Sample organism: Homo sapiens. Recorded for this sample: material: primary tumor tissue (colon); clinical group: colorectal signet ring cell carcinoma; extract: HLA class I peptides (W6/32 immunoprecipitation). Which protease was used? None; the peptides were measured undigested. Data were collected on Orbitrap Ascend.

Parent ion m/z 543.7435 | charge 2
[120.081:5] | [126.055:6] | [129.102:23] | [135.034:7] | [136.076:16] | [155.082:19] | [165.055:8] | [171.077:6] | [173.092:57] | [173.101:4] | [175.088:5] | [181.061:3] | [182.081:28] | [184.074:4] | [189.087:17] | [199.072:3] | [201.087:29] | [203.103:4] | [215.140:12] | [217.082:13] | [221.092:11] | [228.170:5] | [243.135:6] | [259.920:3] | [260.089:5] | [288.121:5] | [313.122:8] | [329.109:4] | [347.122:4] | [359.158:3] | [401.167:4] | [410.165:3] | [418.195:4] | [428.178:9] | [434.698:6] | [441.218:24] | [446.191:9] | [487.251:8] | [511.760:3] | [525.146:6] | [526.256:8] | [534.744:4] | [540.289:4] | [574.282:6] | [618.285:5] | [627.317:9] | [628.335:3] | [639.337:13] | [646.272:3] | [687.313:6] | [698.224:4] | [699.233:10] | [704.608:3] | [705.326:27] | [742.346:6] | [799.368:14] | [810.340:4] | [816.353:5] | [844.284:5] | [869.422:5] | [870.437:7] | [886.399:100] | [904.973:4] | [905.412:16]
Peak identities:
136.076	Imm-Y
173.092	a2
182.081	y1
189.087	int. ES-CO
199.072	int. ES-H2O
201.087	b2
217.082	int. ES
228.170	int. VK
260.089	int. SGD
288.121	b3
313.122	y2
347.122	int. SGDS
359.158	int. GDSV
434.698	y8-H2O^2+
441.218	y3
534.744	prec-H2O^2+
540.289	y4
627.317	y5
646.272	b7
742.346	y6
799.368	y7
886.399	y8
905.412	b9
Call: AESGDSVKMY
Confidence in the match: 0.99
Mods: none
Chemical formula: C45H71N11O18S
Calculated mass: 1085.4699 Da
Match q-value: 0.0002
Protein: SR-related and CTD-associated factor 4 (SCAF4, O95104)